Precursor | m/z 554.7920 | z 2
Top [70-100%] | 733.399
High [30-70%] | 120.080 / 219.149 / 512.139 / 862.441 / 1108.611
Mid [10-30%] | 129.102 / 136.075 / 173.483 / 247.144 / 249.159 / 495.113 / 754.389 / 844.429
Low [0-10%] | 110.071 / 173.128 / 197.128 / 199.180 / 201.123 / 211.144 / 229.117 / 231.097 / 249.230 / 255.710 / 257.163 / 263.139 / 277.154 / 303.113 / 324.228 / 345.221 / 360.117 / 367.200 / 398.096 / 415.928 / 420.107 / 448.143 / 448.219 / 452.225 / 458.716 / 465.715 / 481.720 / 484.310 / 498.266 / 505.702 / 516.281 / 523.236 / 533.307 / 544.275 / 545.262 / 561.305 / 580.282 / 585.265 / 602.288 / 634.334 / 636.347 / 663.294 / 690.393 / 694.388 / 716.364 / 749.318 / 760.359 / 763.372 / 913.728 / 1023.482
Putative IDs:
#1 FVEPSRQFV (0.99)
Modified residues: none
Calculated mass: 1107.5713 Da
Share of listed intensity explained: 43%
Backbone bonds with an ion: 5 of 8
Organism: Homo sapiens
Neutral mass: 1107.569 Da
Stretches of unproven order: F1-V2, S5-R6, F8-V9
Fragment matches: 120.08 immonium F, 201.12 int VE-CO, 219.15 a2, 229.12 int VE, 247.14 b2, 367.20 y6(2+), 636.35 y5, 716.36 b6, 733.40 y6, 844.43 b7, 862.44 y7

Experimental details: The sample derives from Homo sapiens. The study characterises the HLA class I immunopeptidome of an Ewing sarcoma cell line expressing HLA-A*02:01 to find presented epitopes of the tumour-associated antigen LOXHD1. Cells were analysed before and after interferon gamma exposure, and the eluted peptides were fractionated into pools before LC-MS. Sample preparation did not include digestion with a protease. Analysis was carried out on Orbitrap Fusion.